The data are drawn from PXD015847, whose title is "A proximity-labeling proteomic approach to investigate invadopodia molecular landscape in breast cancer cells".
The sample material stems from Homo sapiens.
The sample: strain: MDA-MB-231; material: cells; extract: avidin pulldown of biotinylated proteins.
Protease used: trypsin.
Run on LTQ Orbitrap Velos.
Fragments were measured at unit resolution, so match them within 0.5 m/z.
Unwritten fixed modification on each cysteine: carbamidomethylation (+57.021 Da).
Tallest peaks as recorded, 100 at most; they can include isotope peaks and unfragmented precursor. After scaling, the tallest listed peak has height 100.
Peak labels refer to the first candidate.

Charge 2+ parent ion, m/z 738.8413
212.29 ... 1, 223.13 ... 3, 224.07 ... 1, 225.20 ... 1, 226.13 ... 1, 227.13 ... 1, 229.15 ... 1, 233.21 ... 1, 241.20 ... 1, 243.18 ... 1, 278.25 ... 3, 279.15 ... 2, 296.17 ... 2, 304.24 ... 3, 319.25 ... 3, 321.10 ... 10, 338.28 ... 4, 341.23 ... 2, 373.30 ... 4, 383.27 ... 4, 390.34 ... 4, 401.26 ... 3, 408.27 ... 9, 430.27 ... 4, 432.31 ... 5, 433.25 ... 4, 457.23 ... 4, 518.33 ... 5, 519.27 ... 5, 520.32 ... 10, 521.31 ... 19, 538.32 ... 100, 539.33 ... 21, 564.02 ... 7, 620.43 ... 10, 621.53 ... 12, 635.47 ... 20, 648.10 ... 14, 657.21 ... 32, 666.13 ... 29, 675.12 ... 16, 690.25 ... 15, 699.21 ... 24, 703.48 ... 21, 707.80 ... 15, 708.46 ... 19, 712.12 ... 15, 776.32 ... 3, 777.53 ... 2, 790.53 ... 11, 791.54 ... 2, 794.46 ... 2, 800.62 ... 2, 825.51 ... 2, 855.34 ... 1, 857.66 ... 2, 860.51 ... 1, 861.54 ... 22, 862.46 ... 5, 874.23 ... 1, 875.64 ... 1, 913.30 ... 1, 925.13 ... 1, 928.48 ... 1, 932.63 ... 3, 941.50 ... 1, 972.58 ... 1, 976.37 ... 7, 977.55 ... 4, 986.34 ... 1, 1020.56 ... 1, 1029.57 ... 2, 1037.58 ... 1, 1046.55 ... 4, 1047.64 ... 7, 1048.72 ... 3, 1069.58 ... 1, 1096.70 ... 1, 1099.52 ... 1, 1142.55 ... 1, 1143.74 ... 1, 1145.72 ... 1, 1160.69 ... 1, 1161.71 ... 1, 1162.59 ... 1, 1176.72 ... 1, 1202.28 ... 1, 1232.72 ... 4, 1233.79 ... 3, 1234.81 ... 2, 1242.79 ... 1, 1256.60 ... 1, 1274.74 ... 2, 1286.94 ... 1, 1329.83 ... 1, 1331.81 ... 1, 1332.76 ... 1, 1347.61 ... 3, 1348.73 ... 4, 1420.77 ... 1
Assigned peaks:
ion	m/z
y(3)	432.31
y(4)	519.27
y(5)	620.43
y(7)	790.53
y(8)	861.54
y(10)	1047.64
y(13)	1348.73
y(13)++	675.12
b(4)	430.27
b(9)	857.66
y(10)-H2O	1029.57
y(13)-H2O++	666.13
a(13)	1274.74
y(7) isotope	791.54
y(8) isotope	862.46
y(10) isotope	1048.72
Leading candidate: KDADAN(+0.98)AGLTSCPR (confidence 0.95)
PTMs: deamidation on N6
Molecular formula: C58H97N19O24S
Backbone bonds with an ion: 7 of 13
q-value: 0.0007
Protein match: SH3 and PX domain-containing protein 2A (SH3PXD2A, Q5TCZ1)
Position in protein: 738-751
Species: Homo sapiens
Neutral mass: 1475.668 Da
Order not fixed by the main ion series: D2-D4, A5-N6, G8-L9, C12-R14